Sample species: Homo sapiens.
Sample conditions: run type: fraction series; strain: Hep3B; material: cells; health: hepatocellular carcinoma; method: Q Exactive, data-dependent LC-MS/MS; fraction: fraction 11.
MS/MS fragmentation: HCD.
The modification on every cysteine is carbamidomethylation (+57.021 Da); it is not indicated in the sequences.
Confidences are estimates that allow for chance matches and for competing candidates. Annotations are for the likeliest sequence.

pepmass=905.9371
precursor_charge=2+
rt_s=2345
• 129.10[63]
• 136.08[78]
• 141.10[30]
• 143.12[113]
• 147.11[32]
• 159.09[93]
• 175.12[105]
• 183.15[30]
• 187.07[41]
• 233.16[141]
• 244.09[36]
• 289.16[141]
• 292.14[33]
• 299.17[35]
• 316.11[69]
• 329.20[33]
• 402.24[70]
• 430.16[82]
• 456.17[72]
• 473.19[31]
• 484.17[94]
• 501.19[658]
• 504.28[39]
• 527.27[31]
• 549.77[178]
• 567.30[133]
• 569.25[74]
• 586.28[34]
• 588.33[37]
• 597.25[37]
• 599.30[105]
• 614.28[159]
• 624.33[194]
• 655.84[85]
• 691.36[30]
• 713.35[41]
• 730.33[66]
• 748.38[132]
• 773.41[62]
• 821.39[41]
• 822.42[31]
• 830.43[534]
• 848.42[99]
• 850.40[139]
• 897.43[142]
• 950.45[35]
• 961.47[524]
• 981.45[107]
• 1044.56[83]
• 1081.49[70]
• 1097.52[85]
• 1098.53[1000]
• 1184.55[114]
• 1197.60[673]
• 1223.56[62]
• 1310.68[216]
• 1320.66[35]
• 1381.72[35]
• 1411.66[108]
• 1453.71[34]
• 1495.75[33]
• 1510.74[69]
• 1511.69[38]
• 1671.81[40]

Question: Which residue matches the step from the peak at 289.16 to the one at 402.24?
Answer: The gap comes to 113.08. The residue that fits is leucine or isoleucine (L/I), residue mass 113.08.

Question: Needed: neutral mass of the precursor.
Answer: In daltons, 1809.860, from (m/z − 1.00728) × 2.

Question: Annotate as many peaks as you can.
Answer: 175.12 -> y1, 289.16 -> y3, 402.24 -> y4, 588.33 -> y5, 773.41 -> y7, 830.43 -> y8, 961.47 -> y9, 1098.53 -> y10, 549.77 -> y10++, 1197.60 -> y11, 599.30 -> y11++, 1310.68 -> y12, 655.84 -> y12++, 1381.72 -> y13, 691.36 -> y13++, 1495.75 -> y14, 748.38 -> y14++, 848.42 -> y16++, 187.07 -> b2, 316.11 -> b3, 430.16 -> b4, 501.19 -> b5, 614.28 -> b6, 713.35 -> b7, 850.40 -> b8, 981.45 -> b9, 1223.56 -> b12, 1081.49 -> y10-NH3, 484.17 -> b5-NH3, 597.25 -> b6-NH3, 586.28 -> a6, 897.43 -> precursor-NH3++, 244.09 -> EN internal, 299.17 -> NAI internal, 159.09 -> imm(W)

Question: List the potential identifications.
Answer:
- DAENAIVHMGGQWLGGR (firm, 99%)

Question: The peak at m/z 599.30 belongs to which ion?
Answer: m/z 599.30 is due to y11++, that is, the last 11 residues (VHMGGQWLGGR), charge 2+.

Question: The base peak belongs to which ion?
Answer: That peak, m/z 1098.53, is y10: the last 10 residues (HMGGQWLGGR), charge 1+.

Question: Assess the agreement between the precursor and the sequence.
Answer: Computed m/z 905.9363, giving +0.9 ppm error.

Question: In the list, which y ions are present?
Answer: y1, y3, y4, y5, y7, y8, y9, y10, y11, y12, y13, y14 and y16.